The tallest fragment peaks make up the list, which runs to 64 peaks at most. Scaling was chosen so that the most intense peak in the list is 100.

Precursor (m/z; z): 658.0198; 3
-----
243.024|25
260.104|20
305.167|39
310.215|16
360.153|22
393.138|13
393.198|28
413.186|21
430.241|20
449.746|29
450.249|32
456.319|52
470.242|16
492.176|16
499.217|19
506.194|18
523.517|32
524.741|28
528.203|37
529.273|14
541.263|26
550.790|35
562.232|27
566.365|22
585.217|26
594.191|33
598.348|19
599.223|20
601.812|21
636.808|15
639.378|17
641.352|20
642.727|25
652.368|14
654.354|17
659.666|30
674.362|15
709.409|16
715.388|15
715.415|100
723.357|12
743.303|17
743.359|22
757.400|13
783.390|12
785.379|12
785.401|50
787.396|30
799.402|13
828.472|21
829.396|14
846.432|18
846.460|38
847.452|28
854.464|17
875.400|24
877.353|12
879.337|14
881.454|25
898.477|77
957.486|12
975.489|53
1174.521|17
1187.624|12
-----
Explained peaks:
| m/z | ion |
|---|---|
| 456.319 | y4 |
| 715.415 | y6 +MQ |
| 846.460 | y7 +M |
| 975.489 | y8 +E |
| 529.273 | b5 |
| 785.401 | b7 +QQ |
| 898.477 | b8 +L |
| 957.486 | y8-H2O |
| 881.454 | b8-NH3 |
| 757.400 | a7 |
| 470.242 | MQPI internal |
Best match: LMGVQQQLVEMMQPIVK (0.90)
Modified residues: none | Formula: C86H150N22O24S3 | Monoisotopic mass: 1971.0355 Da | Mass error: +1.0 ppm | Explained intensity: 29% | Bonds covered: 7 of 16 | Observed mass: 1971.038 Da | Order not fixed by the main ion series: L1-Q5, M12-Q13, P14-K17

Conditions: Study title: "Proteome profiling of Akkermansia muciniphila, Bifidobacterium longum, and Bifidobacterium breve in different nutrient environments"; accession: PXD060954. The sample was prepared from Akkermansia muciniphila ATCC BAA-835. Recorded for this sample: strain: ATCC BAA-835; treatment: monoculture; medium: BHI base medium; material: cell pellet; time: 24 h. Proteins were subjected to digestion with trypsin. The measurements were made on timsTOF Pro.